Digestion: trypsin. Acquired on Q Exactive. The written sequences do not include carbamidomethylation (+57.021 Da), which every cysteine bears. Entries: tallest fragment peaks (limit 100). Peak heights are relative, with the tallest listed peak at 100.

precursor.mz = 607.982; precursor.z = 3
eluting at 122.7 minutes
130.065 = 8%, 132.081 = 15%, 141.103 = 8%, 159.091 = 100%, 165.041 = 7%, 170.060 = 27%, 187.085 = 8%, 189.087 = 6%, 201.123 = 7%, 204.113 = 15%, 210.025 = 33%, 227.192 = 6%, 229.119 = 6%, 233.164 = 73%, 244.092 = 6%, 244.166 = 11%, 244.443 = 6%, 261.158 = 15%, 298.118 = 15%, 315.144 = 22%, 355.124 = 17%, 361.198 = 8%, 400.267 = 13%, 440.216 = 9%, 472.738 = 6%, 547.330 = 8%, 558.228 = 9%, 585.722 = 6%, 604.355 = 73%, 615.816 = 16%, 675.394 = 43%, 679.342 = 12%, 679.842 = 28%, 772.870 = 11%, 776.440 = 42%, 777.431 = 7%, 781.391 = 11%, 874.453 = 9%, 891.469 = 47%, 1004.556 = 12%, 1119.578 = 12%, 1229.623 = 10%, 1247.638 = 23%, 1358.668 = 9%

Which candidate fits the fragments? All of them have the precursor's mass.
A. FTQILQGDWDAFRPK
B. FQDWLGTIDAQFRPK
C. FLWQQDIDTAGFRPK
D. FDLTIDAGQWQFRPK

Which one? C, FLWQQDIDTAGFRPK. Totals of matched b and y ions: 3 for A, 4 for B, 12 for C and 4 for D.

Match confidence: 99%
Labelled peaks: 244.166 y2, 400.267 y3, 547.330 y4, 604.355 y5, 675.394 y6, 776.440 y7, 891.469 y8, 1004.556 y9, 1119.578 y10, 1247.638 y11, 781.391 y13^2, 261.158 b2, 1229.623 y11-18, 615.816 y11-17^2, 1358.668 y12-17, 679.342 y12-18^2, 679.842 y12-17^2, 772.870 y13-17^2, 233.164 a2, 201.123 internal DI-28, 229.119 internal DI, 244.092 internal QD, 315.144 internal WQ, 361.198 internal GFR, 558.228 internal WQQD, 159.091 imm W